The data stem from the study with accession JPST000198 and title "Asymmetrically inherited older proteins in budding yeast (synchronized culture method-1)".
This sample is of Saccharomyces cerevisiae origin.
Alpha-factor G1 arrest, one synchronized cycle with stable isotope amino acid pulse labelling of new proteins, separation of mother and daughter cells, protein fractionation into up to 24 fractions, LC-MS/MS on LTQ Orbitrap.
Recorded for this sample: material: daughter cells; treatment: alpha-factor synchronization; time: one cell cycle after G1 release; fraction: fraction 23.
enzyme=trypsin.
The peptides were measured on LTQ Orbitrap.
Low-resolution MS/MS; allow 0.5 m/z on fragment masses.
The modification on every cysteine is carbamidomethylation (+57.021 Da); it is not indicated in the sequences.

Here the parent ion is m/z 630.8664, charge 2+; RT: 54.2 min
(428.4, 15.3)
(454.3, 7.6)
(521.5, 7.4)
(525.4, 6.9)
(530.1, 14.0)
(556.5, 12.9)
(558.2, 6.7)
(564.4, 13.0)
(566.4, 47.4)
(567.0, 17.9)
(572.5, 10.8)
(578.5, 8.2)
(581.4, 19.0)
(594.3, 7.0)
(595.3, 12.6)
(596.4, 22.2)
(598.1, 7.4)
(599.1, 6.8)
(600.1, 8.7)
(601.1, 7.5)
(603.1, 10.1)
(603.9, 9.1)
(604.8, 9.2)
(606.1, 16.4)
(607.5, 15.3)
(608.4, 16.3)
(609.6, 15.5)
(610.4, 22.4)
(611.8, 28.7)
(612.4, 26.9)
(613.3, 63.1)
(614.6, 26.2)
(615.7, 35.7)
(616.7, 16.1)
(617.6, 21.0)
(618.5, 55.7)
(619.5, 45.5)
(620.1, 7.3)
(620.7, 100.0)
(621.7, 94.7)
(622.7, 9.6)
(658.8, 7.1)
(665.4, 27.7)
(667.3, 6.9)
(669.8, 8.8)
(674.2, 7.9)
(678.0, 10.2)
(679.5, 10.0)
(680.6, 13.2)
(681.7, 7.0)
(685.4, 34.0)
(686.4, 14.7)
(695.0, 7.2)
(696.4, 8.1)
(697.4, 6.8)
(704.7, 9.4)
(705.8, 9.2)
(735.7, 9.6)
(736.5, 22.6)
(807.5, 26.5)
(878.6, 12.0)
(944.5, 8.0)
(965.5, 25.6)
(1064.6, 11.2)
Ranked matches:
  VPVSAAATPSLNK(+6) (prob. 99%)
Error: +0.1 ppm
Backbone bonds with an ion: 8 of 12
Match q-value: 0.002
Observed mass: 1259.718 Da
Order taken from the database: P9-K13
Marked peaks:
y6	665.4
y8	807.5
y10	965.5
y7	736.5
b7	596.4
y12²⁺	581.4
y5	564.4
y9	878.6
y11	1064.6
b8-H2O	679.5
b7-H2O	578.5
b5	454.3
b6	525.4
b8	697.4